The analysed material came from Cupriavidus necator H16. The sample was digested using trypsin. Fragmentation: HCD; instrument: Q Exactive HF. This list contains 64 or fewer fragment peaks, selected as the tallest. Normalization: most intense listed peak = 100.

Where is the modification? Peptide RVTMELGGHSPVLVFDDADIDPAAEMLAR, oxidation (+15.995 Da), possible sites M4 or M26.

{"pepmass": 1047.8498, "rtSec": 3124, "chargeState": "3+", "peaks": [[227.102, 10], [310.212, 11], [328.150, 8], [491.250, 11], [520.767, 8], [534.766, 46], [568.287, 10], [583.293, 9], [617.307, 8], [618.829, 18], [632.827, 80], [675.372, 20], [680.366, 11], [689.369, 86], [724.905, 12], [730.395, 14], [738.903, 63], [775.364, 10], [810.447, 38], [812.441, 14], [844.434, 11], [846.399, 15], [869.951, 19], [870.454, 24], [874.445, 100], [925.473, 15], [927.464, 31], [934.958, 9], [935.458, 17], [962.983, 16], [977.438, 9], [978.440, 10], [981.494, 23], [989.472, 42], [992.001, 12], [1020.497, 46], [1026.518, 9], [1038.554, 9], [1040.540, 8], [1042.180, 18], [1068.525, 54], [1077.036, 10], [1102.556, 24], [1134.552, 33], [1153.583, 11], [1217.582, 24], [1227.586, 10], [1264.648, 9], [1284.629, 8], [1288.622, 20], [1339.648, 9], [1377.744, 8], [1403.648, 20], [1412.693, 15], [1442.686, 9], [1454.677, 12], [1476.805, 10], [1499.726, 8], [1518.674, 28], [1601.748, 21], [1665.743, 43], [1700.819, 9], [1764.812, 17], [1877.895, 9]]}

With the modification on M26 there is a fit to b12^2 at 632.827, b13^2 at 689.369 and y8 at 874.445; with it on M4 there is not. The site is M26: RVTMELGGHSPVLVFDDADIDPAAEM[+15.9949]LAR.

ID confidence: near certain
Peak assignments:
int PVL: 310.212
b9^2: 491.250
b10^2: 534.766
b11^2: 583.293
b5: 617.307
b12^2: 632.827
b13-H2O^2: 680.366
b13^2: 689.369
b6: 730.395
b14^2: 738.903
y8-CH4SO: 810.447
b15^2: 812.441
b8: 844.434
b16^2: 869.951
b16^2 13C: 870.454
y8: 874.445
y9-CH4SO: 925.473
b17^2: 927.464
b18^2: 962.983
b9: 981.494
y9: 989.472
b19^2: 1020.497
precursor-CH4SO^3: 1026.518
y10-CH4SO: 1038.554
precursor-NH3^3: 1042.180
b10: 1068.525
b20^2: 1077.036
y10: 1102.556
b21^2: 1134.552
y11-CH4SO: 1153.583
y11: 1217.582
b12: 1264.648
y12: 1288.622
y13-CH4SO: 1339.648
y13: 1403.648
y14-CH4SO: 1454.677
b14: 1476.805
y14: 1518.674
y15-CH4SO: 1601.748
y15: 1665.743
y16-CH4SO: 1700.819
y16: 1764.812
y17: 1877.895